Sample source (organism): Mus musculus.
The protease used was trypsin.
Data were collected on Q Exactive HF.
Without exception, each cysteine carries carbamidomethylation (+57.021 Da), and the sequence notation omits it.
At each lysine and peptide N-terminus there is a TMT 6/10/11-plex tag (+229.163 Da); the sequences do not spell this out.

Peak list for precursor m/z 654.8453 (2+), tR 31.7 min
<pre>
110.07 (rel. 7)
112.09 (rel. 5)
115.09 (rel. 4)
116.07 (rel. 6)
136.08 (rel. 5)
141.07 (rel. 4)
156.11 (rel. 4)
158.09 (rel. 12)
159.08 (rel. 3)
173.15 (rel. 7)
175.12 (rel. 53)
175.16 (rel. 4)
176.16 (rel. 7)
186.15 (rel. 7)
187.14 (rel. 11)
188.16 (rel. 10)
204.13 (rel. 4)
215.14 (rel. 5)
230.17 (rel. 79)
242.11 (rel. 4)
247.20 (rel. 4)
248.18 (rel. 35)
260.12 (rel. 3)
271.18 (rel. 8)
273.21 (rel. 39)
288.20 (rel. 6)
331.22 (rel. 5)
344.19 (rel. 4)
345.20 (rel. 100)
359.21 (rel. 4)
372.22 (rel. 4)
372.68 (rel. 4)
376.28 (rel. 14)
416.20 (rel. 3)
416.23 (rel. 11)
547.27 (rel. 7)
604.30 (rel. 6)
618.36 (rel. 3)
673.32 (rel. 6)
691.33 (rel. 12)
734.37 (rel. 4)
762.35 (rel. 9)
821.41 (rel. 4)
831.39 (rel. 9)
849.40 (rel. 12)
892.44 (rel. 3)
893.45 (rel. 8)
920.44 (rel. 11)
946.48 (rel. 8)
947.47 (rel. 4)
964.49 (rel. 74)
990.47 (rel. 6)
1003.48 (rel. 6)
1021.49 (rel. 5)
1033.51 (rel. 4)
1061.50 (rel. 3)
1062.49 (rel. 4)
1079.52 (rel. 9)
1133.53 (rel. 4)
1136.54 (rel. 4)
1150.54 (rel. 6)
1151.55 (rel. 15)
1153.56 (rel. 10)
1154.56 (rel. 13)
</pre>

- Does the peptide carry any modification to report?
  Yes, the following: deamidation on N1.

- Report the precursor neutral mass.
  Using (m/z − 1.00728) × 2, the mass is 1307.676 Da.

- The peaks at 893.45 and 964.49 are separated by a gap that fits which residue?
  The match is alanine (A): gap 71.04, residue mass 71.04.

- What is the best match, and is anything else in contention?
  {"N[Deamidated]AMGSASATIR": 0.99}

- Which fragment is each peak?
  imm. R-NH3 at 112.09, internal SA-H2O at 141.07, y1-NH3 at 158.09, internal SA at 159.08, y1 at 175.12, internal TI-CO at 187.14, internal TI at 215.14, whole tag at 230.17, internal SAT-H2O at 242.11, internal SAT at 260.12, y2-NH3 at 271.18, y2 at 288.20, y7-H2O^2+ at 344.19, b1 at 345.20, y3-NH3 at 372.22, b2 at 416.23, b3 at 547.27, b4 at 604.30, y6 at 618.36, b5-H2O at 673.32, b5 at 691.33, a7 at 821.41, b7-H2O at 831.39, b7 at 849.40, a8 at 892.44, y9 at 893.45, b8 at 920.44, y10-H2O at 946.48, y10-NH3 at 947.47, y10 at 964.49, b9-H2O at 1003.48, b9 at 1021.49